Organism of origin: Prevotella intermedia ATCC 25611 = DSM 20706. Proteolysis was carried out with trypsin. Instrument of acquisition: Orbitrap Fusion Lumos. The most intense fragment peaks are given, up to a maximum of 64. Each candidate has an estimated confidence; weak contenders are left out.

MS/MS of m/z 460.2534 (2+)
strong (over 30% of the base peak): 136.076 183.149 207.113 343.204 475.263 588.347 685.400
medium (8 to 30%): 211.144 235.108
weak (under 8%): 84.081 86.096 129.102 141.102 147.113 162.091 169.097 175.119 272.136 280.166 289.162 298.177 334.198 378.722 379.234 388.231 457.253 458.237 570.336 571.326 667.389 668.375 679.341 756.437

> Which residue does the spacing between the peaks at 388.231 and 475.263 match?
They sit 87.032 apart, and that matches serine (S) (residue mass 87.032).

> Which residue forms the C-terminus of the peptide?
R = arginine.

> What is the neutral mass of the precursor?
918.492 Da; that is (m/z − 1.00728) times 2.

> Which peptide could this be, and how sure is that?
YAPLSVNR [0.99]

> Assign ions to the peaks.
ion	m/z
imm L/I	86.096
imm Y	136.076
int. AP-CO	141.102
int. AP	169.097
y1	175.119
int. PL-CO	183.149
a2	207.113
int. PL	211.144
b2	235.108
y2-NH3	272.136
int. PLS-H2O	280.166
y2	289.162
int. PLS	298.177
y6-H2O++	334.198
y6++	343.204
y7++	378.722
y3	388.231
y4-H2O	457.253
y4-NH3	458.237
y4	475.263
y5-H2O	570.336
y5-NH3	571.326
y5	588.347
y6-H2O	667.389
y6-NH3	668.375
y6	685.400
y7	756.437

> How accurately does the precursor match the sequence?
theoretical_mz=460.2534; error=-0.1 ppm.